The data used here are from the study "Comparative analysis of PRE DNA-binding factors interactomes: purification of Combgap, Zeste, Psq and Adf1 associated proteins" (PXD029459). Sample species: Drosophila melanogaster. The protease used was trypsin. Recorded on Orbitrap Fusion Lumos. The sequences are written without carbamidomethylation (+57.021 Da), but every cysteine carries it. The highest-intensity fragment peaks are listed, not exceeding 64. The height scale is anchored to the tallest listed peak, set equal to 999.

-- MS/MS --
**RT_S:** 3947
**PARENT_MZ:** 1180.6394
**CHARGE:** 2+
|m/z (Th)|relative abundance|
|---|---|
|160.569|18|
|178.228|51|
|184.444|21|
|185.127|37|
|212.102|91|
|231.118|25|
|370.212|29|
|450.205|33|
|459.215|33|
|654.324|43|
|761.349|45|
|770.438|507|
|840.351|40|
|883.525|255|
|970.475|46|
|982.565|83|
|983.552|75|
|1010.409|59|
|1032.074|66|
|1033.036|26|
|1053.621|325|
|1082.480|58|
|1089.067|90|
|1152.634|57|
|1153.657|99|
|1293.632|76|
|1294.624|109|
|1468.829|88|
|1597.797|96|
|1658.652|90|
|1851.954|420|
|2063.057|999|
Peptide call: ALIPNPSAEEDAVAVIPLADNLK, 90%
Mods: none
Molecular formula: C105H174N26O35
Theoretical neutral mass: 2359.2635 Da
Mass error: +0.3 ppm
Intensity explained: 64%
Cleavages seen: 6 of 22
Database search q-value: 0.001
Protein: Blanks (blanks, Q9VRL8)
Location: 22-44
Protein's organism: Drosophila melanogaster
Precursor neutral mass: 2359.264 Da
Order not shown by the fragments: A1-L2, P4-N5, P6-V13, A14-V15, P17-K23
Fragment matches:
185.127 b2
212.102 PN internal
770.438 y7
883.525 y8
1053.621 y10
1851.954 y18
2063.057 y20